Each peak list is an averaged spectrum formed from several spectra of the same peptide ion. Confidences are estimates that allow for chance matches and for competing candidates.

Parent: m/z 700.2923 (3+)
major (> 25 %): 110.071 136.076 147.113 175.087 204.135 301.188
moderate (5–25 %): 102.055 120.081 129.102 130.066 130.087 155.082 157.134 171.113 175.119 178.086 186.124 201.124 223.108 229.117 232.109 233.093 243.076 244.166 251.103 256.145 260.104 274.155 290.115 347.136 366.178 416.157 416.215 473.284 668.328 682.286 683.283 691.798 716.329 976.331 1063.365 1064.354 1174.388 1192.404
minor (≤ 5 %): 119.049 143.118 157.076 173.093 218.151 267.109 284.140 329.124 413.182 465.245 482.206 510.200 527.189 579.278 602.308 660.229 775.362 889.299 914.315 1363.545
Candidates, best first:
* YSGWVE[Methyl]SSDNDEHYDPGK [0.80]
Fragment matches: imm. E at 102.055 | imm. H at 110.071 | y1-H2O at 129.102 | y1-NH3 at 130.087 | imm. Y at 136.076 | y1 at 147.113 | int(PG) at 155.082 | y2-H2O at 186.124 | y2 at 204.135 | a2 at 223.108 | b2-H2O at 233.093 | b2 at 251.103 | int(EH) at 267.109 | b3-H2O at 290.115 | y3 at 301.188 | int(HYD) at 416.157 | y4 at 416.215 | y5 at 579.278 | y12 at 1363.545

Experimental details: The specimen is from Escherichia coli. Ion dissociation was performed by HCD.